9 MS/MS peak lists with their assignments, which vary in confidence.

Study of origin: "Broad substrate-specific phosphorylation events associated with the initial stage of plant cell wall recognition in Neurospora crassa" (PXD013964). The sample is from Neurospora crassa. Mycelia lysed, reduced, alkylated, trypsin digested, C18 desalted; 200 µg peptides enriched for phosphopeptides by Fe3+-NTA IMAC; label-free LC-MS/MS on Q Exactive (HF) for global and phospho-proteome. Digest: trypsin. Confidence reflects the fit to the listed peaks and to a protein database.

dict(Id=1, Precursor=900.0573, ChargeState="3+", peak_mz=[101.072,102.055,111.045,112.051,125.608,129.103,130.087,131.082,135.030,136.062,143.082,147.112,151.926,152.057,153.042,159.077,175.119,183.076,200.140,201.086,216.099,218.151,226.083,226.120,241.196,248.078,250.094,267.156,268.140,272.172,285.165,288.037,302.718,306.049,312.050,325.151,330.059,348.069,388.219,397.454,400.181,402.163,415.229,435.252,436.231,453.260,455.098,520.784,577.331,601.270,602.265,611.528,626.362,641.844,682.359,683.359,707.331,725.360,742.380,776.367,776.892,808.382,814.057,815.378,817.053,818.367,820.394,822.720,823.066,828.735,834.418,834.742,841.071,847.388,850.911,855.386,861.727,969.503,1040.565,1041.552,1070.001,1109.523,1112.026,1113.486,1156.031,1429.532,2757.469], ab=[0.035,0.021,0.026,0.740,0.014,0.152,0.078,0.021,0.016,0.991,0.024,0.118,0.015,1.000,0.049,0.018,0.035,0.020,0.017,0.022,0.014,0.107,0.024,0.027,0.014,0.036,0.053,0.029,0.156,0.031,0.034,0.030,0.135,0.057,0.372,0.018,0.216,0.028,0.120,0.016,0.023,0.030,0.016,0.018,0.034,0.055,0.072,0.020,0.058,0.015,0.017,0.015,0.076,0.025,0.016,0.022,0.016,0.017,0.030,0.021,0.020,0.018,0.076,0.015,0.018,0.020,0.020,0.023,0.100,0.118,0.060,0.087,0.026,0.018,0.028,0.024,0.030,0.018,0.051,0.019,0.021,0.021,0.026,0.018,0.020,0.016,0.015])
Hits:
- QRPAPTS[+79.9663]DDS[+79.9663]EAEIAARPNANQAK as its M+1 isotope (prob. 40%)
- QRPAPT[+79.9663]SDDS[+79.9663]EAEIAARPNANQAK as its M+1 isotope (prob. 25%)
- QRPAPT[+79.9663]S[+79.9663]DDSEAEIAARPNANQAK as its M+1 isotope (prob. 15%)
The peaks do not settle the modification site.
Taxon: Neurospora crassa
Ions assigned, assuming the first: 101.07 [a1], 102.06 [immonium E], 129.10 [y1-H2O], 130.09 [y1-NH3], 147.11 [y1], 200.14 [y2-H2O], 218.15 [y2], 267.16 [b2-H2O], 268.14 [b2-NH3], 285.17 [b2], 435.25 [b4-H2O], 436.23 [b4-NH3], 453.26 [b4], 520.78 [y10++], 577.33 [y11++], 641.84 [y12++], 725.36 [y7-NH3], 742.38 [y7], 818.37 [b7], 1040.57 [y10]

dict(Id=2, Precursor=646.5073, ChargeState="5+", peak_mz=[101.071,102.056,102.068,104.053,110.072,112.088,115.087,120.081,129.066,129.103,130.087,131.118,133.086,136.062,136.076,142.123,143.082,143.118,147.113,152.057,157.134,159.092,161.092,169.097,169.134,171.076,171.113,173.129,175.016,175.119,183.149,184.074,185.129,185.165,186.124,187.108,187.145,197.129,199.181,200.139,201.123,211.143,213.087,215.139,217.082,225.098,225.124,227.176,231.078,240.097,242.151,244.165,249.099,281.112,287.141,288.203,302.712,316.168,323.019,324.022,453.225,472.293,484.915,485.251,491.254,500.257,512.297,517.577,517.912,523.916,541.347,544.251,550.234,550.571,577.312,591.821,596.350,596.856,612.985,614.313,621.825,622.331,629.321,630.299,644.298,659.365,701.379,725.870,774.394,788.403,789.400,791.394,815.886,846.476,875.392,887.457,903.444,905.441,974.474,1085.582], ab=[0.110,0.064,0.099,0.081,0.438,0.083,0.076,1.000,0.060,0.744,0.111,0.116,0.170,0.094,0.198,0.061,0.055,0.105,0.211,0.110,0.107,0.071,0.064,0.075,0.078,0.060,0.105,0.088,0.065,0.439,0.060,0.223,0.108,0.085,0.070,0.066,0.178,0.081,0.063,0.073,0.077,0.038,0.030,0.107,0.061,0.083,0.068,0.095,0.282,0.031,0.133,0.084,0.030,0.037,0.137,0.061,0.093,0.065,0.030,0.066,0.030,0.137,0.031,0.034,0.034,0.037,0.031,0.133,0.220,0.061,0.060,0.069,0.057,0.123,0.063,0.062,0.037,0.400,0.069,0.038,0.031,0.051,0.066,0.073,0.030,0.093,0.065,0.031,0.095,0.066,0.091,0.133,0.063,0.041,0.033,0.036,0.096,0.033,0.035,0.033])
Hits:
- ITS[+79.9663]NNGQPSDRPPHFQTSPPTLDFSHLR as its M+2 isotope (prob. 30%)
- ITSNNGQPSDRPPHFQTS[+79.9663]PPTLDFSHLR as its M+2 isotope (prob. 25%)
- ITSNNGQPS[+79.9663]DRPPHFQTSPPTLDFSHLR as its M+2 isotope (prob. 10%)
- ITSNNGQPSDRPPHFQT[+79.9663]SPPTLDFSHLR as its M+2 isotope (prob. 10%)
The peaks do not settle the modification site.
Ions assigned, assuming the first: 101.07 [immonium Q], 110.07 [immonium H], 112.09 [immonium R-NH3], 120.08 [immonium F], 175.12 [y1], 187.15 [a2], 197.13 [b2-H2O], 215.14 [b2], 288.20 [y2], 485.25 [int(FSHL)], 500.26 [y13+++], 512.30 [y4], 591.82 [y10++], 659.37 [y5], 774.39 [y6], 815.89 [b15-H3PO4++], 887.46 [y7], 1085.58 [y9]

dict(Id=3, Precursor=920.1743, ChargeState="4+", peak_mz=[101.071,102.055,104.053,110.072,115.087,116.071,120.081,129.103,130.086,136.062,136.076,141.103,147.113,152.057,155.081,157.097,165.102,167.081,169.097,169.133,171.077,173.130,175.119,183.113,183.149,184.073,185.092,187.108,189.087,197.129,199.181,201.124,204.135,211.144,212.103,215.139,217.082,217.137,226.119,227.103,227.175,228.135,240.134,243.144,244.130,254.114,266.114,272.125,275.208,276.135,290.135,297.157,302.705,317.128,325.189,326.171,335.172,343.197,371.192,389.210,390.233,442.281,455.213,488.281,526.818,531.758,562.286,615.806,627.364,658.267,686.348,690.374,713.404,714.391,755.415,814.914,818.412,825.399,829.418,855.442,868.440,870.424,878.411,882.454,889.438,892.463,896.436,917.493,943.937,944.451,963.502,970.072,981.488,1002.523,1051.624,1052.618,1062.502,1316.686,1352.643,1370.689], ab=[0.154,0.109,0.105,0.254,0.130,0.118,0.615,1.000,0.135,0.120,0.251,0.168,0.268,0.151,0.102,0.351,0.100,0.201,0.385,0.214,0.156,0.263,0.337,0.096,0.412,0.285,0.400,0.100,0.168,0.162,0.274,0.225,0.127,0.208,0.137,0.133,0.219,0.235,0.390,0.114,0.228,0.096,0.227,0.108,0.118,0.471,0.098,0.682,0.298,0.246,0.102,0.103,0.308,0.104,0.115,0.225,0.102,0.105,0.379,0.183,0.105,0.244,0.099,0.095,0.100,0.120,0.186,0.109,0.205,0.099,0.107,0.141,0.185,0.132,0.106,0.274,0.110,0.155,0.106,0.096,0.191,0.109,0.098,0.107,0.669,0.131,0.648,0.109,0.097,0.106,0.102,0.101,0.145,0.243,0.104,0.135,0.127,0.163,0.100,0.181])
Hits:
- STTVVSEGNPLDESMS[+79.9663]PTAHANPYFAHQGQPGLR as its M+2 isotope (prob. 50%)
- STTVVSEGNPLDES[+79.9663]MSPTAHANPYFAHQGQPGLR as its M+2 isotope (prob. 20%)
- STTVVS[+79.9663]EGNPLDESMSPTAHANPYFAHQGQPGLR as its M+2 isotope (prob. 20%)
The peaks do not settle the modification site.
Taxon: Neurospora crassa
Ions assigned, assuming the first: 101.07 [immonium Q], 102.06 [immonium E], 104.05 [immonium M], 110.07 [immonium H], 120.08 [immonium F], 136.08 [immonium Y], 171.08 [b2-H2O], 175.12 [y1], 189.09 [b2], 272.13 [b3-H2O], 290.14 [b3], 325.19 [int(NPL)], 326.17 [int(PLD)], 371.19 [b4-H2O], 389.21 [b4], 442.28 [y4], 455.21 [int(PLDE)], 488.28 [b5], 627.36 [y6], 686.35 [b7-H2O], 755.42 [y7], 882.45 [y16++], 892.46 [y8], 963.50 [y9], 981.49 [y18++], 1370.69 [y12]

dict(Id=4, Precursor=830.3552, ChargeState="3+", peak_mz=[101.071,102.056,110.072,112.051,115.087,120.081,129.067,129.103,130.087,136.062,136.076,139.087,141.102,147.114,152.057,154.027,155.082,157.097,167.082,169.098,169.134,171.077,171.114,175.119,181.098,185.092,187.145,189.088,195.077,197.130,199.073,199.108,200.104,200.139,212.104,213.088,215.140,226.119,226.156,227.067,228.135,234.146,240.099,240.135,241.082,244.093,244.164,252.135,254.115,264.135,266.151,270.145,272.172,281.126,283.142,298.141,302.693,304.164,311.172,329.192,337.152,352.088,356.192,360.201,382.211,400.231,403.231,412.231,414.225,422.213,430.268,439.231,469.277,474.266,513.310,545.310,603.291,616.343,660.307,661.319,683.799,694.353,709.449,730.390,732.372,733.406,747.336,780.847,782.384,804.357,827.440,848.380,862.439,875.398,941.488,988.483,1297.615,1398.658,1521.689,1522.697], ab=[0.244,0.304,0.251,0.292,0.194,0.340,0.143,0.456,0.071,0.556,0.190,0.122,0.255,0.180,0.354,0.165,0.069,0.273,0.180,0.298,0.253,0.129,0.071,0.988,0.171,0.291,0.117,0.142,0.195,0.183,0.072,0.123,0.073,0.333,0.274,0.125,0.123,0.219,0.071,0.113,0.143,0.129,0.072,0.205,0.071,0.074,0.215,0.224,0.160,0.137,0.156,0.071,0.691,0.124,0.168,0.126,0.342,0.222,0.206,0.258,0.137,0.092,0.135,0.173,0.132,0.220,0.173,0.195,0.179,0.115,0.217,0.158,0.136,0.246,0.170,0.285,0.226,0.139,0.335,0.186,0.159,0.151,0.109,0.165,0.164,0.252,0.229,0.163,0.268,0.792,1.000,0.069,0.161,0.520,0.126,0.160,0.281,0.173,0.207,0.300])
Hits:
- NLQLHTS[+79.9663]QTS[+79.9663]ETLAGSGGGEGGAR as its M+1 isotope (prob. 20%)
- NLQLHT[+79.9663]SQTS[+79.9663]ETLAGSGGGEGGAR as its M+1 isotope (prob. 15%)
- NLQLHT[+79.9663]S[+79.9663]QTSETLAGSGGGEGGAR as its M+1 isotope (prob. 10%)
- NLQLHTS[+79.9663]QT[+79.9663]SETLAGSGGGEGGAR as its M+1 isotope (prob. 10%)
The peaks do not settle the modification site.
Ions assigned, assuming the first: 101.07 [immonium Q], 102.06 [immonium E], 110.07 [immonium H], 175.12 [y1], 200.14 [a2], 228.14 [b2], 244.09 [int(GGE)], 356.19 [b3], 360.20 [y4], 469.28 [b4], 603.29 [y7], 660.31 [y8], 747.34 [y9], 804.36 [y10], 875.40 [y11], 988.48 [y12]

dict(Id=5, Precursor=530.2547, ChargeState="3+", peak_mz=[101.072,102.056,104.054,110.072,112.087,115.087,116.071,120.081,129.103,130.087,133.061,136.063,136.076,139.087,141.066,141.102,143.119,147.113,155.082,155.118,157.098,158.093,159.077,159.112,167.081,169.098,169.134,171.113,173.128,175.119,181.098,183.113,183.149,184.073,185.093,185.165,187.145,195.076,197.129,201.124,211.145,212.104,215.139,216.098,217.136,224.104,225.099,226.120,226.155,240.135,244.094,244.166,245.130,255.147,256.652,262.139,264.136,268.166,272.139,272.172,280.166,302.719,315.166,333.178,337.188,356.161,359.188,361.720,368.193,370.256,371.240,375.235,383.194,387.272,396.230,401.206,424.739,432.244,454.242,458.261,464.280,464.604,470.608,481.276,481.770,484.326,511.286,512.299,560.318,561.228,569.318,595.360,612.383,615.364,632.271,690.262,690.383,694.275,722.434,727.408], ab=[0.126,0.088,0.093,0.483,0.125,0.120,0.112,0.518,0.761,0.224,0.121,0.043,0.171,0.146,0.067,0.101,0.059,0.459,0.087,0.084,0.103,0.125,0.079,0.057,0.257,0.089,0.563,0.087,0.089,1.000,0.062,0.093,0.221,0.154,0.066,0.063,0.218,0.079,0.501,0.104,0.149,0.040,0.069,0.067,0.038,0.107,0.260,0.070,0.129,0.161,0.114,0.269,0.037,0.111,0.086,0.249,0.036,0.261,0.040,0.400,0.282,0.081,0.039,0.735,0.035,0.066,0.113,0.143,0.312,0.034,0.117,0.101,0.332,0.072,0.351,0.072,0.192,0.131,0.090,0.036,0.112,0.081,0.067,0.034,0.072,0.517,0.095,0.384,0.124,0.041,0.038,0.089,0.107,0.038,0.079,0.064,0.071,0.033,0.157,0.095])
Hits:
- HSPSTAS[+79.9663]LDQPLVR as its M+1 isotope (prob. 25%)
- HSPST[+79.9663]ASLDQPLVR as its M+1 isotope (prob. 15%)
- HSPS[+79.9663]TASLDQPLVR as its M+1 isotope (prob. 10%)
The peaks do not settle the modification site.
Ions assigned, assuming the first: 101.07 [immonium Q], 110.07 [immonium H], 112.09 [immonium R-NH3], 158.09 [y1-NH3], 175.12 [y1], 225.10 [b2], 387.27 [y3], 484.33 [y4], 595.36 [y5-NH3], 612.38 [y5], 727.41 [y6]

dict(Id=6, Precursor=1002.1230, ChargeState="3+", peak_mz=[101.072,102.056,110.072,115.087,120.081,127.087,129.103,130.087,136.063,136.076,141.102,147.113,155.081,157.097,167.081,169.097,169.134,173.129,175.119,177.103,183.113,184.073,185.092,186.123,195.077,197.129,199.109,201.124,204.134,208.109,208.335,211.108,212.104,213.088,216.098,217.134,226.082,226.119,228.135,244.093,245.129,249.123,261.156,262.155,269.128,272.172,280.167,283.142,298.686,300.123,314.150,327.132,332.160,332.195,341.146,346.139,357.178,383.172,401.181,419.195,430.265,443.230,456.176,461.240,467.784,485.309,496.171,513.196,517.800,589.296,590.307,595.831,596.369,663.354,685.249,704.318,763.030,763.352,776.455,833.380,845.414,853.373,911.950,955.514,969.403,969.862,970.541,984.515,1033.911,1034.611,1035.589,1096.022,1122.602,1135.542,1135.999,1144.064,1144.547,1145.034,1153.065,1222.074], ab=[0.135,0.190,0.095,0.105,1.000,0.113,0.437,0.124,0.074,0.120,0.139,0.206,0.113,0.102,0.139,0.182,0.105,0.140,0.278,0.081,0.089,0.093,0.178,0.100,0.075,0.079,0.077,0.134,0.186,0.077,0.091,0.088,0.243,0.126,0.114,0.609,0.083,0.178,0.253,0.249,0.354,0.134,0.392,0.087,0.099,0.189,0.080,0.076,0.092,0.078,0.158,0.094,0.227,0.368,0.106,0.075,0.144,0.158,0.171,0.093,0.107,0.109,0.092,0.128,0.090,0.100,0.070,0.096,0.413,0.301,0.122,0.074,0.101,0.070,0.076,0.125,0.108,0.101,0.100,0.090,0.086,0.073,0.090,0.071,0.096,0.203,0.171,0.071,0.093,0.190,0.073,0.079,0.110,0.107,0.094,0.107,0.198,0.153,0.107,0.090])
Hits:
- ISPFSSPPSSNGTPDEDSS[+79.9663]PPMLPARPR as its M+1 isotope (prob. 35%)
- ISPFSS[+79.9663]PPSSNGTPDEDSSPPMLPARPR as its M+1 isotope (prob. 25%)
- ISPFSSPPSSNGTPDEDS[+79.9663]SPPMLPARPR as its M+1 isotope (prob. 10%)
- ISPFS[+79.9663]SPPSSNGTPDEDSSPPMLPARPR as its M+1 isotope (prob. 5%)
The peaks do not settle the modification site.
Ions assigned, assuming the first: 102.06 [immonium E], 120.08 [immonium F], 173.13 [a2], 175.12 [y1], 183.11 [b2-H2O], 201.12 [b2], 272.17 [y2], 280.17 [b3-H2O], 298.69 [y5++], 314.15 [int(SPF-H2O)], 332.16 [int(SPF)], 346.14 [int(SSNG)], 419.20 [int(SPFS)], 517.80 [y9++], 595.83 [y11-H3PO4++], 596.37 [y5], 1034.61 [y9], 1136.00 [y21-NH3++], 1144.06 [y22-H3PO4++]

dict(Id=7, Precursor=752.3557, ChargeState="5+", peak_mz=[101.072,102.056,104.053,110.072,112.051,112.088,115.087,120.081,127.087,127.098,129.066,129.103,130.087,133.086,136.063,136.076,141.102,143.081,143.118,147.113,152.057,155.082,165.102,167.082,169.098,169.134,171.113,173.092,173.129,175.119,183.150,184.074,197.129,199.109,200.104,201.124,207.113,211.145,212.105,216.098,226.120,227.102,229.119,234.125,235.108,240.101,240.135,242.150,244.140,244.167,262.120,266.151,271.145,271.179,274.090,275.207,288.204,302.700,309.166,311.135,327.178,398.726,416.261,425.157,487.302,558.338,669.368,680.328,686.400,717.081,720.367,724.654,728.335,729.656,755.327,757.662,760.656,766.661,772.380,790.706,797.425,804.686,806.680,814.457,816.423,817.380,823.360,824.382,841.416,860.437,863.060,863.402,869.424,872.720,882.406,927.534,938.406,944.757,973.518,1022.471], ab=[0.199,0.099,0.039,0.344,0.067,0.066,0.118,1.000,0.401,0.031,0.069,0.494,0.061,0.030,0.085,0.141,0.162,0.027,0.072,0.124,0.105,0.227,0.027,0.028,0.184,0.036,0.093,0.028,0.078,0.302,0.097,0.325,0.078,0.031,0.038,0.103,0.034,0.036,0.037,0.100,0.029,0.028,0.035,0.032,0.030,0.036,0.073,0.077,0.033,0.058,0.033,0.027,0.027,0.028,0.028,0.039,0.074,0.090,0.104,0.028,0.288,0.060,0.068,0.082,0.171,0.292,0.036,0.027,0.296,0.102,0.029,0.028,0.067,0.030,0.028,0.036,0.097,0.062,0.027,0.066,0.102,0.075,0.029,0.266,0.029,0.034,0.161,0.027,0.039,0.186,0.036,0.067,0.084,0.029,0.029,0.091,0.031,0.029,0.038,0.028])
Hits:
- RST[+79.9663]PDDSRPQSHASQHSQSQLGFSQLQQAAQLR as its M+1 isotope (prob. 40%)
- RST[+79.9663]PDDSRPQSHASQ[+0.9840]HSQSQLGFSQLQQAAQLR (prob. 15%)
- RST[+79.9663]PDDSRPQ[+0.9840]SHASQHSQSQLGFSQLQQAAQLR (prob. 10%)
- RST[+79.9663]PDDSRPQSHASQHSQSQ[+0.9840]LGFSQLQQAAQLR (prob. 5%)
The extra dalton could be deamidation or an isotope peak.
Ions assigned, assuming the first: 101.07 [immonium Q], 110.07 [immonium H], 112.09 [immonium R-NH3], 120.08 [immonium F], 175.12 [y1], 244.14 [b2], 271.18 [y2-NH3], 288.20 [y2], 327.18 [b3-H3PO4], 416.26 [y3], 425.16 [b3], 487.30 [y4], 558.34 [y5], 669.37 [y6-NH3], 686.40 [y6], 766.66 [b20+++], 797.43 [y7-NH3], 814.46 [y7], 823.36 [b22+++], 927.53 [y8]

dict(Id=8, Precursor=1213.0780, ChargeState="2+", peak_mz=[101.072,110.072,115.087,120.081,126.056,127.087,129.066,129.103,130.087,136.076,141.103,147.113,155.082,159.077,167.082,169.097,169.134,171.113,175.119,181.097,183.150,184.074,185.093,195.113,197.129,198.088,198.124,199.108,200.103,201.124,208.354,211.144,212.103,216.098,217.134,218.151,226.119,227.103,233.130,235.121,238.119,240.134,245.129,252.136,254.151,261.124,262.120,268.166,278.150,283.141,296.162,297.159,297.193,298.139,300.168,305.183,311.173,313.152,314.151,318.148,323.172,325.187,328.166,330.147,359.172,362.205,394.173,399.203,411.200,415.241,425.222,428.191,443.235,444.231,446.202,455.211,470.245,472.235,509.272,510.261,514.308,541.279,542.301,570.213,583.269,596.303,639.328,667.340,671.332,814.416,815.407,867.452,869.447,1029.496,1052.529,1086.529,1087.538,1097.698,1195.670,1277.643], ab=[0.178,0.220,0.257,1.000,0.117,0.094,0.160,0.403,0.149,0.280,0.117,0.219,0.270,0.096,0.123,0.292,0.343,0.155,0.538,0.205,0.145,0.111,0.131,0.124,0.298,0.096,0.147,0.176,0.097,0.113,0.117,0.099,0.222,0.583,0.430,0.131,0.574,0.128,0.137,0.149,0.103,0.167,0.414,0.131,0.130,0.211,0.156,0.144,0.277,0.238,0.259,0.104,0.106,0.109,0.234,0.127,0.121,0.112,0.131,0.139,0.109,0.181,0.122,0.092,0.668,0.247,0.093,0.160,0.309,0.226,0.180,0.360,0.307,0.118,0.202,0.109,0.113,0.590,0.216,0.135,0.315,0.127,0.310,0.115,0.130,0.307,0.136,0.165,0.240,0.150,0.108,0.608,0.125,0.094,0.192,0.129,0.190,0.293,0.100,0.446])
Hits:
- LVS[+79.9663]PTAGASSAFGLGSGAFASFGSAK (prob. 45%)
- LVSPTAGASS[+79.9663]AFGLGSGAFASFGSAK (prob. 20%)
- LVSPTAGAS[+79.9663]SAFGLGSGAFASFGSAK (prob. 10%)
- LVSPT[+79.9663]AGASSAFGLGSGAFASFGSAK (prob. 10%)
The peaks do not settle the modification site.
Taxon: Neurospora crassa
Ions assigned, assuming the first: 120.08 [immonium F], 129.10 [y1-H2O], 130.09 [y1-NH3], 147.11 [y1], 201.12 [y2-NH3], 218.15 [y2], 305.18 [y3], 362.21 [y4], 509.27 [y5], 596.30 [y6], 667.34 [y7], 814.42 [y8], 867.45 [y9-H2O], 1029.50 [y11], 1086.53 [y12]

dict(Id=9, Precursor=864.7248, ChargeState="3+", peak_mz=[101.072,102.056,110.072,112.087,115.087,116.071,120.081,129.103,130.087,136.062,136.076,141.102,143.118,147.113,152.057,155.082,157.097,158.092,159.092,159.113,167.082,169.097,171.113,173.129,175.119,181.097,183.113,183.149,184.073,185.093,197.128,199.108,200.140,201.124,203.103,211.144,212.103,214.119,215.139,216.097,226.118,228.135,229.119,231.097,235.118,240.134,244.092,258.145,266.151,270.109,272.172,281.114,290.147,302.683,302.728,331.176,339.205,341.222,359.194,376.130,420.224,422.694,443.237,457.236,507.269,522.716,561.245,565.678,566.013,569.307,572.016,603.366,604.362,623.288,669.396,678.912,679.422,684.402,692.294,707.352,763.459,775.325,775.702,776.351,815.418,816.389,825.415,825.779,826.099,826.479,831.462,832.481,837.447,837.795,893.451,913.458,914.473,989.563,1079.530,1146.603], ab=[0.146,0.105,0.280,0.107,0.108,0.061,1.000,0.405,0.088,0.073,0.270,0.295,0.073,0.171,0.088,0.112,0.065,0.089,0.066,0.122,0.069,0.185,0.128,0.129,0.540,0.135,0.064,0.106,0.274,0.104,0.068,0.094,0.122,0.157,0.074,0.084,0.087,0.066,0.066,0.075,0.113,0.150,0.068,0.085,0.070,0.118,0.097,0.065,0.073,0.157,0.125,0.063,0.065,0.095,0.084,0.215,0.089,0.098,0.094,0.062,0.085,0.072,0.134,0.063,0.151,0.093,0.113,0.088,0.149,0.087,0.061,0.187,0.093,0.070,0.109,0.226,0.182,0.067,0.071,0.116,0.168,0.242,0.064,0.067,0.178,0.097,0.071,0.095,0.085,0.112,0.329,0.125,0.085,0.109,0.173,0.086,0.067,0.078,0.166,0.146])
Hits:
- S[+79.9663]VPERQPHGPSSGDWGESIGFAGR as its M+2 isotope (prob. 65%)
- SVPERQPHGPS[+79.9663]SGDWGESIGFAGR as its M+2 isotope (prob. 5%)
The peaks do not settle the modification site.
Ions assigned, assuming the first: 101.07 [immonium Q], 102.06 [immonium E], 110.07 [immonium H], 112.09 [immonium R-NH3], 120.08 [immonium F], 158.09 [y1-NH3], 159.09 [immonium W], 169.10 [b2-H3PO4], 175.12 [y1], 240.13 [int(SIG-H2O)], 258.15 [int(SIG)], 266.15 [b3-H3PO4], 457.24 [b8-H3PO4++], 507.27 [y5], 893.45 [y9], 913.46 [b8-H3PO4], 1079.53 [y10]